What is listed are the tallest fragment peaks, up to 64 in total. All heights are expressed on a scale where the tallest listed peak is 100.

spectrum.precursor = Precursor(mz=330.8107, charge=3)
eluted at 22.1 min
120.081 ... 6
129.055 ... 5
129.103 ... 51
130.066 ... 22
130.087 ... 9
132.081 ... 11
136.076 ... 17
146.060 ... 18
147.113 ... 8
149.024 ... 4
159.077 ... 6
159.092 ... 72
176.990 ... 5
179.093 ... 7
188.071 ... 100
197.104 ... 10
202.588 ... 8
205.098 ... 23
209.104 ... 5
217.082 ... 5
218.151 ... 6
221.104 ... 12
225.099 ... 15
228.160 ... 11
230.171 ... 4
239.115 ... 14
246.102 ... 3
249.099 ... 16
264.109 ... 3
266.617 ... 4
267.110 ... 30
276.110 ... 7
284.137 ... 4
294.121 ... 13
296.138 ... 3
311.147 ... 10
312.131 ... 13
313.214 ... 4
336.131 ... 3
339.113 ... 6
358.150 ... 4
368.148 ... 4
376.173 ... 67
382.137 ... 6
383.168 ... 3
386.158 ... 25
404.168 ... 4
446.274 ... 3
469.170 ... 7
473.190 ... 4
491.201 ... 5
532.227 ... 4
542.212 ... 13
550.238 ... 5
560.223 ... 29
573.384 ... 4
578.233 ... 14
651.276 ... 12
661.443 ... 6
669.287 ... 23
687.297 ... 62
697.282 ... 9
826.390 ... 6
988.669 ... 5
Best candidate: HEHSSHAW 99%
Calculated monoisotopic mass: 989.4104 Da
Share of listed intensity explained: 41%
Backbone bonds with an ion: 6 of 7
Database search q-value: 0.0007
From protein: DDB1- and CUL4-associated factor 5 (DCAF5, Q96JK2)
Organism: Homo sapiens
Neutral mass: 989.410 Da
Fragment matches: [(205.098, "y1"), (267.110, "b2"), (404.168, "b3"), (202.588, "b3++"), (491.201, "b4"), (246.102, "b4++"), (578.233, "b5"), (358.150, "b6++"), (249.099, "b2-H2O"), (386.158, "b3-H2O"), (473.190, "b4-H2O"), (560.223, "b5-H2O"), (697.282, "b6-H2O"), (239.115, "a2"), (376.173, "a3"), (550.238, "a5"), (294.121, "internal-HSS-H2O"), (296.138, "internal-SHA"), (312.131, "internal-HSS"), (383.168, "internal-SSHA"), (159.092, "imm(W)")]

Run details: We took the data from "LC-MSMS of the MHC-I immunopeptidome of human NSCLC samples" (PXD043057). The sample was taken from Homo sapiens. Sample conditions: material: lung tumor tissue; clinical group: non-small cell lung carcinoma; extract: MHC class I immunoprecipitation (W6/32), eluted peptides. Data were acquired on peptides that had not been treated with a protease. Measurements were performed with orbitrap as the instrument.